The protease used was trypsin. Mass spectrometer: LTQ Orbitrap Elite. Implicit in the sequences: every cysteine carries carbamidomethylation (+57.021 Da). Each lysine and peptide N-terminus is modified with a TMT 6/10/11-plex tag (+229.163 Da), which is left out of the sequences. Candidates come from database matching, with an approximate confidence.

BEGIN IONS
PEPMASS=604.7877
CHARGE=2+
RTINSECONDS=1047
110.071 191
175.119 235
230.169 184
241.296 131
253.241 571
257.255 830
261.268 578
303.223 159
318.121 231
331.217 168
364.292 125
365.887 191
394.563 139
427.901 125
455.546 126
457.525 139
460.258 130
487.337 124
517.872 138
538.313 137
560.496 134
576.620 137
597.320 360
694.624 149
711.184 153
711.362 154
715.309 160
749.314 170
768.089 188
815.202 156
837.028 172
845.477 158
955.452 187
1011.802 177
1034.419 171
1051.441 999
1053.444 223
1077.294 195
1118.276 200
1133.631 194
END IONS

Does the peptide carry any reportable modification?
None to report.

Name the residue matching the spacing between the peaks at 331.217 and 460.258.
The gap is 129.041, which matches glutamate (E), residue mass 129.043.

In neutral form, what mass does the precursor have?
Neutral mass = 2 × (m/z − 1.00728) = 1207.561 Da.

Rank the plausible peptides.
- TEHNYCR, probability 95%

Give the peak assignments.
597.320 b3, 175.119 y1, 318.121 y2-17, 110.071 immonium H, 230.169 cleaved tag, 749.314 y5, 331.217 b1, 303.223 a1, 711.362 b4, 460.258 b2

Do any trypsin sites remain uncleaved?
Missed sites: 0.

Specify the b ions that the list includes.
b1, b2, b3 and b4.

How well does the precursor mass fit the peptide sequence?
Theoretical m/z 604.7876; mass error +0.1 ppm.

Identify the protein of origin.
Uncharacterized protein (MGAL_10B067132, A0A8B6CJ24), residues 578 to 584; it is shared, with other genes numbering 4.